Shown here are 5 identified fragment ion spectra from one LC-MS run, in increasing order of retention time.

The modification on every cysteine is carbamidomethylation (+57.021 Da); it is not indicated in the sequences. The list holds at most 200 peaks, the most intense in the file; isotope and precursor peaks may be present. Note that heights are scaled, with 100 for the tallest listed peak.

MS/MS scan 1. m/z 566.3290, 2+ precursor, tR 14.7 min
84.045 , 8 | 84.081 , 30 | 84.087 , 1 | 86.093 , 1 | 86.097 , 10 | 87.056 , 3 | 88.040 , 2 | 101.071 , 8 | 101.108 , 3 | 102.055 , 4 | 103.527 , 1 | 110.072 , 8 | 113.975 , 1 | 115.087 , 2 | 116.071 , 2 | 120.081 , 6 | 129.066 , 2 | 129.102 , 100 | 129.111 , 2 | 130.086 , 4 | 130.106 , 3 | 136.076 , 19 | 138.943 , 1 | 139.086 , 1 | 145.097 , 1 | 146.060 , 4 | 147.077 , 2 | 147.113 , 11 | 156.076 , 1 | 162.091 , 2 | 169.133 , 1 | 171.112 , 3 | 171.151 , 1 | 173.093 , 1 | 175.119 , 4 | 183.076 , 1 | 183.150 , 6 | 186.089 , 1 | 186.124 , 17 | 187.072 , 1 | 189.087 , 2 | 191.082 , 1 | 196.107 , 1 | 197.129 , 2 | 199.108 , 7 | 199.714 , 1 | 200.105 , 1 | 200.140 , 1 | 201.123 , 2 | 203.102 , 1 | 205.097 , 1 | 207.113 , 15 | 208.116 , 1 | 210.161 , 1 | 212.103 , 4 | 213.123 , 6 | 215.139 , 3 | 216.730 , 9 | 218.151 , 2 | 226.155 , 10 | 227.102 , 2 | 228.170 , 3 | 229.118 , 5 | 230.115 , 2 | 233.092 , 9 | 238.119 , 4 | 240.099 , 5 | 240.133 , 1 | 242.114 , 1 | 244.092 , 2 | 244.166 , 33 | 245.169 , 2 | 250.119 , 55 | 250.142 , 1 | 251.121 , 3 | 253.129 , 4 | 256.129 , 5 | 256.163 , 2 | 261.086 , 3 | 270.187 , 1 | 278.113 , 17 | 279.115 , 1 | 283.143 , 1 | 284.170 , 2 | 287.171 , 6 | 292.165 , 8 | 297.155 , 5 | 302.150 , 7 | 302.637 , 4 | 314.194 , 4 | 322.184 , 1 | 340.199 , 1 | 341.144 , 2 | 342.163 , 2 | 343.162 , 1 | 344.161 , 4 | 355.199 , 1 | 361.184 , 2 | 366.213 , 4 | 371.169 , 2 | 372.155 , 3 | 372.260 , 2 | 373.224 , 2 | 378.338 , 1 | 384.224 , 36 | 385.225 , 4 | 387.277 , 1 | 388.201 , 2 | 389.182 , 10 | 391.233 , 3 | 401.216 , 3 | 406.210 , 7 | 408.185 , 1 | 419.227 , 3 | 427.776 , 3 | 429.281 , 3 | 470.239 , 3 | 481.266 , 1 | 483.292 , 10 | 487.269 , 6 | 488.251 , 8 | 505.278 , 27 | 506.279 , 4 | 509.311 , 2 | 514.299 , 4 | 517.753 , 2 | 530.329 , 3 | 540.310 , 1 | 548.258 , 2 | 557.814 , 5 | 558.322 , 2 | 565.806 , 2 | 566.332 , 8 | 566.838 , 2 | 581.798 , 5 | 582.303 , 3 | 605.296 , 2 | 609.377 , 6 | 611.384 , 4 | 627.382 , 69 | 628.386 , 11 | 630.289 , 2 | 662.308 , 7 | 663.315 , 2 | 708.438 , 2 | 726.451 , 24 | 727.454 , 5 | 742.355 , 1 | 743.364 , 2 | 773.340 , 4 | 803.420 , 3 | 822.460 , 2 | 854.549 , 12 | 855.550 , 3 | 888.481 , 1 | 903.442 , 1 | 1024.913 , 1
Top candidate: NYKVPTGKPK
Confidence in the match: very strong, 99%
Peak identities:
y1-18 129.102
y6 627.382
a2 250.119
int. PTGK 384.224
y2 244.166
Imm-K-17 84.081
b4 505.278
y7 726.451
Imm-Y 136.076
int. GK 186.124
b2 278.113
y8 854.549
y1 147.113
y6 iso1 628.386
b3-17 389.182
y2-18 226.155
b4-17 488.251
int. YK 292.165
precursor^2 566.332
int. PT 199.108
b3 406.210
b4-18 487.269
int. TGK 287.171
y6-18 609.377
y7 iso1 727.454
int. PTG 256.129
precursor-17^2 557.814
y1-17 130.086
b4 iso1 506.279
y6^2 314.194
int. PTG-18 238.119
int. PTGK iso1 385.225
Imm-K 101.108
int. PT-28 171.112
int. KV 228.170
a2 iso1 251.121
int. YKV 391.233
y4 429.281
y8^2 427.776
y8 iso1 855.550
y5 530.329
a1 87.056
b2-17 261.086
y1-18 iso1 130.106
precursor^2 iso1 566.838
y3 372.260
int. VP 197.129
b3-18 388.201
y7-18 708.438
y2 iso1 245.169
y9^2 509.311
b2 iso1 279.115
int. VPTG 355.199
int. VP-28 169.133

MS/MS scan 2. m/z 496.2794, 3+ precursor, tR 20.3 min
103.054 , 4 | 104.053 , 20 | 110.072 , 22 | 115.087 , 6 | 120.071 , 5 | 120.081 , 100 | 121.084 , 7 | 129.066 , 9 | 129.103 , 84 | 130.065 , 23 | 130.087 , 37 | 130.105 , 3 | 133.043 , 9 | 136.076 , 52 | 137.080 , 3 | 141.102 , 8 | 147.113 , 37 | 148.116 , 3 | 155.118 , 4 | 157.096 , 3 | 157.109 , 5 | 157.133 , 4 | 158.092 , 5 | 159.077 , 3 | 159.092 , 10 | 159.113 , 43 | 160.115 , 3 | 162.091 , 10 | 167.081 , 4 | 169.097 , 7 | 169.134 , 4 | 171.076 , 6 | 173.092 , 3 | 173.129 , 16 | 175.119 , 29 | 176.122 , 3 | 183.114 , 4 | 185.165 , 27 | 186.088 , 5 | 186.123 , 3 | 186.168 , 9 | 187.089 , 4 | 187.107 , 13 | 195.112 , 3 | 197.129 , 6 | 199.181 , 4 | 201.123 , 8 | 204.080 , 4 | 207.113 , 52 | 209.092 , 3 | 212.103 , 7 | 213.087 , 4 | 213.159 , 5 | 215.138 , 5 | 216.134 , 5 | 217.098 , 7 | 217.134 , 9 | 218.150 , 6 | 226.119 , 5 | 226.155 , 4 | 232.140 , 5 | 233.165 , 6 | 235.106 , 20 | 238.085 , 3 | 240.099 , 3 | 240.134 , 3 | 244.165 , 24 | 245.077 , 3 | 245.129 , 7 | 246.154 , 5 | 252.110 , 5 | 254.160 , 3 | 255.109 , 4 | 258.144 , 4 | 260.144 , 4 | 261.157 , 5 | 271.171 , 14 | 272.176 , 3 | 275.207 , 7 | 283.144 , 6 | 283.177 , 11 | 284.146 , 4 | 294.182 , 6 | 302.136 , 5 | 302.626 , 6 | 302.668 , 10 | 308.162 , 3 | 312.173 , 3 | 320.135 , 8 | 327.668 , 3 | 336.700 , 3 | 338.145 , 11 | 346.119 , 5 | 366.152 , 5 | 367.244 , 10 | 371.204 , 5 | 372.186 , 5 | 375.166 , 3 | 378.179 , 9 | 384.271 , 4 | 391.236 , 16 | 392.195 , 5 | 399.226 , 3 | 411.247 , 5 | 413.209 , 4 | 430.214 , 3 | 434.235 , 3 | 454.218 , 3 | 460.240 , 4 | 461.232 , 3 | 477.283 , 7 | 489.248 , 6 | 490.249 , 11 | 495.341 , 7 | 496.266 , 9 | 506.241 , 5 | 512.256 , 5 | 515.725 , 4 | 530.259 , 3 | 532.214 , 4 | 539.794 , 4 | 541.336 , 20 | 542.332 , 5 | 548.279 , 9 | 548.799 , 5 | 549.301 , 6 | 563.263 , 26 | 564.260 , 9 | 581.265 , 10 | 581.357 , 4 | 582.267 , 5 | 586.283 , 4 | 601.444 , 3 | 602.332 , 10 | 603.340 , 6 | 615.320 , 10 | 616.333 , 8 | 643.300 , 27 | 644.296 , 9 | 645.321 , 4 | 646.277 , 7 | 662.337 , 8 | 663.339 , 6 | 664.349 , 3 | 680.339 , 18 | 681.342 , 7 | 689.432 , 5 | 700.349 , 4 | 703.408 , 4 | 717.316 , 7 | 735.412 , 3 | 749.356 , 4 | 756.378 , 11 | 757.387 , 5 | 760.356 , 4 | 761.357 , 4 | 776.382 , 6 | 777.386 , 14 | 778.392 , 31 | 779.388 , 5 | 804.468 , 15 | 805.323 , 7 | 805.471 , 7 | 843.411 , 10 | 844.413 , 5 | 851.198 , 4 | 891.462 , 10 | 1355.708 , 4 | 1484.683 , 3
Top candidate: RPLKPNTMSAPFK
Confidence in the match: very strong, 99%
Peak identities:
Imm-F 120.081
y1-18 129.103
y1 147.113
y1-17 130.087
b3-18^2 175.119
Imm-M 104.053
y6 680.339
y3 391.236
b3 367.244
y6-18 662.337
Imm-F iso1 121.084
y6 iso1 681.342
y6-18 iso1 663.339
y5 549.301
y2 294.182
b10^2 548.799
b10-18^2 539.794
b2 254.160
y1-18 iso1 130.105
y1 iso1 148.116
Probable co-eluting peptide: FSLGGHNMK (2+, m/z 495.75): b2 235.106, y3 392.195, y6 643.300, y7 756.378, y8 843.411

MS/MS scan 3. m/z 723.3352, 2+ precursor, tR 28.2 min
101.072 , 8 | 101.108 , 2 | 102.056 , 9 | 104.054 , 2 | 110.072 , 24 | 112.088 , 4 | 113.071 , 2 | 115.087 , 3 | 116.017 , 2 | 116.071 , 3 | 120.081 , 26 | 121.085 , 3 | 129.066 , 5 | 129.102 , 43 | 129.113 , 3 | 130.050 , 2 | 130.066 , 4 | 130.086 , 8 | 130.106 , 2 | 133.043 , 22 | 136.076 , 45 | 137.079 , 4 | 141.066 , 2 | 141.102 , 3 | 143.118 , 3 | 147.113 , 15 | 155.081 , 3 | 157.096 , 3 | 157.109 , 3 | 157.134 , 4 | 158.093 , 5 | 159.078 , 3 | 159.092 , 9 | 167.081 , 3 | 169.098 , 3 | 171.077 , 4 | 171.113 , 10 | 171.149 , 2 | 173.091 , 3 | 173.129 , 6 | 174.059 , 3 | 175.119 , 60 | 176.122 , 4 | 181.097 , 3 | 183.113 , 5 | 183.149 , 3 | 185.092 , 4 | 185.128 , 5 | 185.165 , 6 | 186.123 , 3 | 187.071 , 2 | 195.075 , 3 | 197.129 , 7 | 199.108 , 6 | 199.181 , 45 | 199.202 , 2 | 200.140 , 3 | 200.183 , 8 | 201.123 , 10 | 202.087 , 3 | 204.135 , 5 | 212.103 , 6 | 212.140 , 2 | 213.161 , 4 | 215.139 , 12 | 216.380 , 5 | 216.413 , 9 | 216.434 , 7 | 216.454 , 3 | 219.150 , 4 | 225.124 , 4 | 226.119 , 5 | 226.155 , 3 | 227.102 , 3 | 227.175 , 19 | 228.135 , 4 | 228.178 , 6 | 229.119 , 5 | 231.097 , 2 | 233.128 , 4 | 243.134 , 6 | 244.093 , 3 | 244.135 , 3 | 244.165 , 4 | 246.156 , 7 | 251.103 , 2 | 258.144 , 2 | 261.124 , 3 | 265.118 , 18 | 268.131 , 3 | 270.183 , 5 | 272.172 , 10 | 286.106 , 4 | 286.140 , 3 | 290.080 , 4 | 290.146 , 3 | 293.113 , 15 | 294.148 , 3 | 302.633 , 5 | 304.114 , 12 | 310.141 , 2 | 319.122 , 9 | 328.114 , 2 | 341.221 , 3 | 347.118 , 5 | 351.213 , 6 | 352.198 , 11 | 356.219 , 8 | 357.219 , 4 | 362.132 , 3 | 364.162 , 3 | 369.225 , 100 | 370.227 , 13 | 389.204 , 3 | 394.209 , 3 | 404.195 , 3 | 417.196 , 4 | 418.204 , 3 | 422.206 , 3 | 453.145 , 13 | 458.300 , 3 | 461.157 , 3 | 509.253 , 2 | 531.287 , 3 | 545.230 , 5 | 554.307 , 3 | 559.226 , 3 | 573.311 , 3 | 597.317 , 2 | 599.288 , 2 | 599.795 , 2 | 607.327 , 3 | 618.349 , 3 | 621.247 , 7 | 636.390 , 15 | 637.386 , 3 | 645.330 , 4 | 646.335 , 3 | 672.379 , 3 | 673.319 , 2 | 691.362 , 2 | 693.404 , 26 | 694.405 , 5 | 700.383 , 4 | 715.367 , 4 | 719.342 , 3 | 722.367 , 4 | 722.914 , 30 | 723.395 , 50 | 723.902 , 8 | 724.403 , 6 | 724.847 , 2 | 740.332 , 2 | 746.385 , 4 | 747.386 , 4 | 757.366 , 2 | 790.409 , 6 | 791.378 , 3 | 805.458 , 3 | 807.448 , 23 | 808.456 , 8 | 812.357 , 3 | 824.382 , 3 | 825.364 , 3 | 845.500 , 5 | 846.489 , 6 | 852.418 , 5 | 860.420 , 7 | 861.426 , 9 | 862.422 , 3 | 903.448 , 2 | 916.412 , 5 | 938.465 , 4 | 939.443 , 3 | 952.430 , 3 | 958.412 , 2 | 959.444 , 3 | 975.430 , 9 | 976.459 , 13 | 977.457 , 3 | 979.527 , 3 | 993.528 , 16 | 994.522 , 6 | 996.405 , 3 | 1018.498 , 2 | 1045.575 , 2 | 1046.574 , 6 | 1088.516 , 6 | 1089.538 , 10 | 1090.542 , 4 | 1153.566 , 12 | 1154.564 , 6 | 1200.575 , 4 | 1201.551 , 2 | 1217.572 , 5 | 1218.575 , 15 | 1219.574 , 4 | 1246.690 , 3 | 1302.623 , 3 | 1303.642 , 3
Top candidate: YECWNGPGIPPR
Confidence in the match: very strong, 99%
Peak identities:
y3 369.225
y1 175.119
Imm-Y 136.076
y7 693.404
y8 807.448
Imm-C(cam) 133.043
a2 265.118
y9 993.528
y6 636.390
b2 293.113
y3 iso1 370.227
b3 453.145
y10 1153.566
y3-17 352.198
y2 272.172
Imm-E 102.056
Imm-W 159.092
y8 iso1 808.456
int. GPG 212.103
y10 iso1 1154.564
y3-18 351.213
y7 iso1 694.405
y1-17 158.093
Imm-R-17 112.088
y1 iso1 176.122
Imm-Y iso1 137.079
Imm-R 129.113
int. CWN 461.157
y1-18 157.109

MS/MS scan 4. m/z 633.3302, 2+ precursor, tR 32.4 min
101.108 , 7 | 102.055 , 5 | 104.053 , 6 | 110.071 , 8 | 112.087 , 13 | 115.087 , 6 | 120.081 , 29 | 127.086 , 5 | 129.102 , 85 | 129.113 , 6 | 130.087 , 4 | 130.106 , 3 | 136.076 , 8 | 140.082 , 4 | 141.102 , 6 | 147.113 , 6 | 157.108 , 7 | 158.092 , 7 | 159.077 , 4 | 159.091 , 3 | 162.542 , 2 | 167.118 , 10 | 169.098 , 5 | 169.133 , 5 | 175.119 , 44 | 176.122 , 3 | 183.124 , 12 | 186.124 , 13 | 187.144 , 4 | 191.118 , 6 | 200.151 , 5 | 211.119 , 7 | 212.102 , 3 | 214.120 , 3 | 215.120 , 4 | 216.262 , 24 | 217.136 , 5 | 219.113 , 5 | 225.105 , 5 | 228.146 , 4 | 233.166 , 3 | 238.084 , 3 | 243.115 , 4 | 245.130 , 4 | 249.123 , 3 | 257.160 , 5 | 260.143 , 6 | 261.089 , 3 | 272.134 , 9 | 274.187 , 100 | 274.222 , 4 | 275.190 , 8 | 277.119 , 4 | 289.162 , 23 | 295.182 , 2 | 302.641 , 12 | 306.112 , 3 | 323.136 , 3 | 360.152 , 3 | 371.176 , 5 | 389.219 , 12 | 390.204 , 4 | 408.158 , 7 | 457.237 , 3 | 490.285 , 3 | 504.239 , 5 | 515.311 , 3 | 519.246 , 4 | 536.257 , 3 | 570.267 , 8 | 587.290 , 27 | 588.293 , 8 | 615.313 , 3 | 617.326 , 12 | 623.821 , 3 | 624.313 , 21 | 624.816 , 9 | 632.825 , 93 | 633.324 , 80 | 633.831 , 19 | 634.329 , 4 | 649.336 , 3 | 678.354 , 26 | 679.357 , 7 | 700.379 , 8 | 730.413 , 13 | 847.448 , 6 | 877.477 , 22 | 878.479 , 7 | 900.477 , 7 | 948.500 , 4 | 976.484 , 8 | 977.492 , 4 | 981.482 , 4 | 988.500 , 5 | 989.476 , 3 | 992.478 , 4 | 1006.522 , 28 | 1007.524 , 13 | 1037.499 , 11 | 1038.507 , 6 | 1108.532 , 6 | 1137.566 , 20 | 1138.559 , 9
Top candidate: KMEFLLDDVR
Confidence in the match: very strong, 99%
Peak identities:
y2 274.187
y1 175.119
Imm-F 120.081
y8 1006.522
y7 877.477
y9 1137.566
Imm-R-17 112.087
y6 730.413
y8 iso1 1007.524
y5 617.326
y3 389.219
y9 iso1 1138.559
y2 iso1 275.190
y1-18 157.108
y1-17 158.092
int. MEF 408.158
a1 101.108
y7 iso1 878.479
b2 260.143
Imm-R 129.113
Imm-M 104.053
y2-17 257.160
Imm-E 102.055
y8-18 988.500
b3-18 371.176
y4 504.239
b8 992.478
int. EFL 390.204
b2-17 243.115
y1 iso1 176.122
b4 536.257
b5 649.336

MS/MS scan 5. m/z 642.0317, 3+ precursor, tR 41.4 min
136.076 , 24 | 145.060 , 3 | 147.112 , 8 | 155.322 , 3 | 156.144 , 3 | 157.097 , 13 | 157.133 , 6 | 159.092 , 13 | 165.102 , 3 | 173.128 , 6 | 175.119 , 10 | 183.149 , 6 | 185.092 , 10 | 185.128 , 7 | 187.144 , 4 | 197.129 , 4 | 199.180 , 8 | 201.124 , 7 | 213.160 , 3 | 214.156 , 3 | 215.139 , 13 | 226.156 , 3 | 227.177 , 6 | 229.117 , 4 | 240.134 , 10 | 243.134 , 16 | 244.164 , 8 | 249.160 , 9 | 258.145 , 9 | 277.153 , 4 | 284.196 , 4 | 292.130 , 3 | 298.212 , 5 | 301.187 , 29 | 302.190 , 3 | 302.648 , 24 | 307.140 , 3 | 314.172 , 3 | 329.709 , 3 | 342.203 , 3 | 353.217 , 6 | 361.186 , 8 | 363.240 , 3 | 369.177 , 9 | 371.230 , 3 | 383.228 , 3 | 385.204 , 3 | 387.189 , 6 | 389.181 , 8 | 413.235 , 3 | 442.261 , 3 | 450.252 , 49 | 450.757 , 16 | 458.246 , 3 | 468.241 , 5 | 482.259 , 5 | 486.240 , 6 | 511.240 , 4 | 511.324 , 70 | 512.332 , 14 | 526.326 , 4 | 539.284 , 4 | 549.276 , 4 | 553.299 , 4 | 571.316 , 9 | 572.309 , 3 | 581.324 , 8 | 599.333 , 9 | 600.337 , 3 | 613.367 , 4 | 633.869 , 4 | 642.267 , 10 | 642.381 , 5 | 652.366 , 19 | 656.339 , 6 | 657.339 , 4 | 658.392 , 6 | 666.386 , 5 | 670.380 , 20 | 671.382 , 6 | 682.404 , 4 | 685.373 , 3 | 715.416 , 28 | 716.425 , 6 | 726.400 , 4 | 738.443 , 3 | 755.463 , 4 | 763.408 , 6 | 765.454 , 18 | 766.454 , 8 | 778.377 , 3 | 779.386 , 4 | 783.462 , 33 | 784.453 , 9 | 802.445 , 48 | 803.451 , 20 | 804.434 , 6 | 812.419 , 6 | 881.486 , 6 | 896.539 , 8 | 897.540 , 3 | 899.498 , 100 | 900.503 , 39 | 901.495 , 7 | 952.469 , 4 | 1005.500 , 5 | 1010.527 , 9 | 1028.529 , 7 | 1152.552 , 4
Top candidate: EKEVLALLEPSGFPIGPK
Confidence in the match: very strong, 99%
Peak identities:
y9 899.498
y5 511.324
y9^2 450.252
y8 802.445
y9 iso1 900.503
b7 783.462
y3 301.187
y7 715.416
y8 iso1 803.451
b6 670.380
b6-18 652.366
b7-18 765.454
int. LE 243.134
y9^2 iso1 450.757
y5 iso1 512.332
int. LE-28 215.139
b2-18 240.134
b3-18^2 185.092
y10-18 1010.527
b3-18 369.177
b5 599.333
y11^2 571.316
b2 258.145
b5-18 581.324
int. LL-28 199.180
y2 244.164
int. PSGF 389.181
y1 147.112
b7-18 iso1 766.454
b8 896.539
int. LA 185.128
y10 1028.529
int. EV-28 201.124
b6 iso1 671.382
y6 658.392
y7 iso1 716.425
int. LL 227.177
b3 387.189
y9-18 881.486
int. LA-28 157.133
int. LAL 298.212
a6 642.381
b4-18 468.241
int. VLA 284.196
int. EV 229.117
a7 755.463
y3 iso1 302.190
int. SGF 292.130
b5 iso1 600.337
int. VL 213.160
int. EVL 342.203
b7-18^2 383.228
y2-18 226.156
int. SG 145.060
b8 iso1 897.540

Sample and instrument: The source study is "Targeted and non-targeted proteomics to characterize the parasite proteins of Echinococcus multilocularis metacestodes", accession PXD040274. Organism(s): Echinococcus multilocularis. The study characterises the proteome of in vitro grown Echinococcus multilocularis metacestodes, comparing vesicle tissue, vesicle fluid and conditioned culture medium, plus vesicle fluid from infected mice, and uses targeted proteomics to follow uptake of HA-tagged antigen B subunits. Vesicle tissue lysed in 8 M urea, reduced, alkylated, short SDS-PAGE, lane cut into five slices, in-gel trypsin digestion; nanoLC C18 40-min gradient on Q Exactive, data-dependent top-10 label-free acquisition. The proteins had been digested by trypsin. The peptide ions were fragmented by HCD.